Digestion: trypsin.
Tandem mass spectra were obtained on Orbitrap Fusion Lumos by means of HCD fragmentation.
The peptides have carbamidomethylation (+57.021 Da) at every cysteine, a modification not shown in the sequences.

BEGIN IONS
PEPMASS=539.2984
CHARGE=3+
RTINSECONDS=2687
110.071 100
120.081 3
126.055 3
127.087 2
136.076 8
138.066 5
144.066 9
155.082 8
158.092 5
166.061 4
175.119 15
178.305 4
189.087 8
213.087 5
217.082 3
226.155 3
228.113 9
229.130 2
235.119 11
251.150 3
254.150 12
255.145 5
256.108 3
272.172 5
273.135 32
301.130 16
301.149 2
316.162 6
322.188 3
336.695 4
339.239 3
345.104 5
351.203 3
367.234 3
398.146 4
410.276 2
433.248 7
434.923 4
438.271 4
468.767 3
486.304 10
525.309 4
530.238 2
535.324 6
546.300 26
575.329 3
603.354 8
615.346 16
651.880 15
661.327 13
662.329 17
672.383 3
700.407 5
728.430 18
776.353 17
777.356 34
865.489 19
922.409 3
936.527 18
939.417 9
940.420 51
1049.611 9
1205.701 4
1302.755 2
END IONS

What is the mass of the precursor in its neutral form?
The neutral mass is 1614.873 Da, from (m/z − 1.00728) × 3.

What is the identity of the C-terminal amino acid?
Arginine (R).

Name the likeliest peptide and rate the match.
DTPPGVLAHLETLPR (firm)

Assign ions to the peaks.
m/z 175.12: y1+ +R
m/z 272.17: y2+ +P
m/z 486.30: y4+ +TL
m/z 615.35: y5+ +E
m/z 728.43: y6+ +L
m/z 865.49: y7+ +H
m/z 433.25: y7++
m/z 936.53: y8+ +A
m/z 468.77: y8++
m/z 1049.61: y9+ +L
m/z 525.31: y9++
m/z 1205.70: y11+ +GV
m/z 603.35: y11++
m/z 1302.76: y12+ +P
m/z 651.88: y12++
m/z 434.92: y12+++
m/z 700.41: y13++ +P
m/z 217.08: b2+ +DT
m/z 158.09: y1-NH3+
m/z 255.15: y2-NH3+
m/z 189.09: a2+
m/z 127.09: PG-CO internal
m/z 155.08: PG internal
m/z 251.15: HL internal
m/z 254.15: PGV internal
m/z 322.19: LAH internal
m/z 351.20: PPGV internal
m/z 367.23: PGVL internal
m/z 438.27: PGVLA internal
m/z 535.32: PPGVLA internal
m/z 575.33: PGVLAH internal
m/z 110.07: immonium H